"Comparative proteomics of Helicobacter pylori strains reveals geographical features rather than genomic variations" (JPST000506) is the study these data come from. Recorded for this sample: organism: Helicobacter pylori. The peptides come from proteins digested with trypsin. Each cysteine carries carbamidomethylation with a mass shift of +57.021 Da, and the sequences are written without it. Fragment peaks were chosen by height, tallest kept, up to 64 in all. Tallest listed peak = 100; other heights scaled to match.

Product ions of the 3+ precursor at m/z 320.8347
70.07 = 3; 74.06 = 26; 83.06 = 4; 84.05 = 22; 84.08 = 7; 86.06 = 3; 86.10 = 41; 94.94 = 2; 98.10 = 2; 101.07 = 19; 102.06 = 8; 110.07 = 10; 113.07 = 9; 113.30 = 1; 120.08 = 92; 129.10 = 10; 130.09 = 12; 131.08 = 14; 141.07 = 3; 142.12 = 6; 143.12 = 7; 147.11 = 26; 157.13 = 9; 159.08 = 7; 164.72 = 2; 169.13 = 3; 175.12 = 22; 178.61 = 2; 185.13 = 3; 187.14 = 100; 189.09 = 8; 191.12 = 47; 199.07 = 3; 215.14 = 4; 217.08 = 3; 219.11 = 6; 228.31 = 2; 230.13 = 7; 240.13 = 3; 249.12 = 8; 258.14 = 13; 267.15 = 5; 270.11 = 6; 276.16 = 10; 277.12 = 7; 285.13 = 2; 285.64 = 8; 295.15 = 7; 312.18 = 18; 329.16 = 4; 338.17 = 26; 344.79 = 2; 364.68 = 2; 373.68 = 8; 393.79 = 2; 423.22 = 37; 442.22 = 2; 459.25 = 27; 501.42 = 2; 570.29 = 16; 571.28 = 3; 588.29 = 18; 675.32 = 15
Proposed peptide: TLASEFHR
Posterior probability: 0.99
Chemical formula: C42H65N13O13; Theoretical neutral mass: 959.4825 Da; Precursor mass error: -0.2 ppm; Matched intensity: 66%; Protein match: Arginine--tRNA ligase (argS, P56128); Location: 488-495; Taxon: Helicobacter pylori; Stretches of unproven order: T1-L2
Peak assignments: 187.14 a2; 120.08 imm(F); 86.10 imm(L/I); 459.25 y3; 338.17 y5++; 74.06 a1; 175.12 y1; 84.05 imm(E-H2O); 312.18 y2; 588.29 y4; 675.32 y5; 131.08 internal AS-CO; 110.07 imm(H); 157.13 internal LA-CO; 285.64 y4-H2O++; 373.68 y6++; 189.09 internal SE-CO; 249.12 internal EF-CO; 102.06 imm(E); 230.13 y3++; 277.12 internal EF; 159.08 internal AS; 215.14 b2; 329.16 y5-H2O++; 217.08 internal SE; 185.13 internal LA; 199.07 internal SE-H2O; 141.07 internal AS-H2O; 285.13 internal FH; 364.68 y6-H2O++; 442.22 y3-NH3